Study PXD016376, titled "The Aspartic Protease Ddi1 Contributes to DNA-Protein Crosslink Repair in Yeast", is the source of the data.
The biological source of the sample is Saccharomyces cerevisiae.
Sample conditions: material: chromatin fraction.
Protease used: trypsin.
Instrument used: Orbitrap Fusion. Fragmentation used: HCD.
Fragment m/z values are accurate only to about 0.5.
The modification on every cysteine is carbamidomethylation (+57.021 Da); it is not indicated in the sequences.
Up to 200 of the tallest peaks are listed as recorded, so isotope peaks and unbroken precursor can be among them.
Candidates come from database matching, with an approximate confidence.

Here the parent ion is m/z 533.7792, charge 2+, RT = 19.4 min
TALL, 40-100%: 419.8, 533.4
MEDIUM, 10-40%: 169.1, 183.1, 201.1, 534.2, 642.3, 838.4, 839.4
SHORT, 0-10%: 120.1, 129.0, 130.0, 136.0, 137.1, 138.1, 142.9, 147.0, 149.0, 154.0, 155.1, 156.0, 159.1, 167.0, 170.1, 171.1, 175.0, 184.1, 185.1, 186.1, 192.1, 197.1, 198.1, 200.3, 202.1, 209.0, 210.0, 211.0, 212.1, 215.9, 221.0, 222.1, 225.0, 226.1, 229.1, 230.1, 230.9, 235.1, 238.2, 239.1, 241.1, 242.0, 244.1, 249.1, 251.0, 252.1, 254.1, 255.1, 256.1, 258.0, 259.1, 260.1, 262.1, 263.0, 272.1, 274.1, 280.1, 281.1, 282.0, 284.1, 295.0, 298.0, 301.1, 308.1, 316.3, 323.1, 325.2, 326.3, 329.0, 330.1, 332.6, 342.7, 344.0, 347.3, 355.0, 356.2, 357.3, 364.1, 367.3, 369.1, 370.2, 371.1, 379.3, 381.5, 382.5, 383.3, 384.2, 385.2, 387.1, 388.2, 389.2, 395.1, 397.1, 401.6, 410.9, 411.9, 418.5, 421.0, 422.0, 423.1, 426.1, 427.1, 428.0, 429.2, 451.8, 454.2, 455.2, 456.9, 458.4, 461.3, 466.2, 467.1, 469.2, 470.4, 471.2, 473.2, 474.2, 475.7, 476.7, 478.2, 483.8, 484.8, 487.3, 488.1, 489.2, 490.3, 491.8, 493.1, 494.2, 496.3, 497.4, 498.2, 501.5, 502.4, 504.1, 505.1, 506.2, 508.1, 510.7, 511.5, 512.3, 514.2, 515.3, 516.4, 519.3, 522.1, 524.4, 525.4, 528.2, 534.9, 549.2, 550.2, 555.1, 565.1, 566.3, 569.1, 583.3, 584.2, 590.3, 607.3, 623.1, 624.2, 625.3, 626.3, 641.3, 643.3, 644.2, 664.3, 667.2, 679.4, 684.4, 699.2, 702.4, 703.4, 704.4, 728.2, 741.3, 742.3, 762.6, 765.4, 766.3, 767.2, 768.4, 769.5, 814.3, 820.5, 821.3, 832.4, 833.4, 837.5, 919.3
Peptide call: EVPVQEETK[+8.0142]
Probability correct: 0.99
Chemical formula: C39[13C]6H75N9[15N]2O18
Calculated monoisotopic mass: 1065.5434 Da
Precursor mass error: +0.5 ppm
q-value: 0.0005
Taxon: Saccharomyces cerevisiae
Precursor neutral mass: 1065.544 Da
Annotated peaks: 155.1 [y1], 256.1 [y2], 385.2 [y3], 514.2 [y4], 642.3 [y5], 741.3 [y6], 838.4 [y7], 419.8 [y7++], 469.2 [y8++], 229.1 [b2], 137.1 [y1-H2O], 496.3 [y4-H2O], 624.2 [y5-H2O], 625.3 [y5-NH3], 211.0 [b2-H2O], 201.1 [a2], 497.4 [y4-H2O isotope], 515.3 [y4 isotope], 626.3 [y5-NH3 isotope], 643.3 [y5 isotope], 742.3 [y6 isotope], 839.4 [y7 isotope]